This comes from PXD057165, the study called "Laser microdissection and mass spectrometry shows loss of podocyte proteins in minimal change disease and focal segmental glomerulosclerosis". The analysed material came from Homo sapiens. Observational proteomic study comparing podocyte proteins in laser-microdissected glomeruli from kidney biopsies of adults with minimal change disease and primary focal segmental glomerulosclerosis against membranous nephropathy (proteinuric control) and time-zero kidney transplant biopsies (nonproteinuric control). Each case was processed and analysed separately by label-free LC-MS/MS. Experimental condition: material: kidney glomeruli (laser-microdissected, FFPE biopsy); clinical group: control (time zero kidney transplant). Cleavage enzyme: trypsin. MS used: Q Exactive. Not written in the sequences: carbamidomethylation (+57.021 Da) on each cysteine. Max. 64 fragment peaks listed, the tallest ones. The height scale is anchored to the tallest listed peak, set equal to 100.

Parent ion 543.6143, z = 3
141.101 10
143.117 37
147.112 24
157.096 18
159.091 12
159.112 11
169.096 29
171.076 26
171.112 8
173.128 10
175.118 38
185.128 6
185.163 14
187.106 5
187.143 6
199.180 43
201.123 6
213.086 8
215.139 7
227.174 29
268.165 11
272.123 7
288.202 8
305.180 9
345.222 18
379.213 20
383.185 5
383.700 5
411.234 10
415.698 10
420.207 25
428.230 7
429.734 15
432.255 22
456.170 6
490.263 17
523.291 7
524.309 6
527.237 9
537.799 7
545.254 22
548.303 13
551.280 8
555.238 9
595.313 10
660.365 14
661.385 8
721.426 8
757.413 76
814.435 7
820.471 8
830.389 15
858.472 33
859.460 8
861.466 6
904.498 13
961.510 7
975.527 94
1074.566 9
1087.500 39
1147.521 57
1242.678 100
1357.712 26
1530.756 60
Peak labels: {"1242.678": "y11", "975.527": "y8", "1357.712": "y12", "420.207": "y4", "147.112": "y1", "157.096": "b2", "548.303": "y5", "159.091": "Imm-W", "268.165": "internal PAV", "305.180": "y3", "555.238": "b6", "661.385": "y6", "537.799": "y9++", "428.230": "internal WQL", "272.123": "b3", "201.123": "y2-NH3"}
Peptide candidates:
#1 VGDDPAVWQLKN(+0.98)SAK | confident, 99%
Chemical formula: C72H113N19O24; Bond coverage: 10 of 14; Order not shown by the fragments: V1-G2, P5-A6, W8-Q9, S13-A14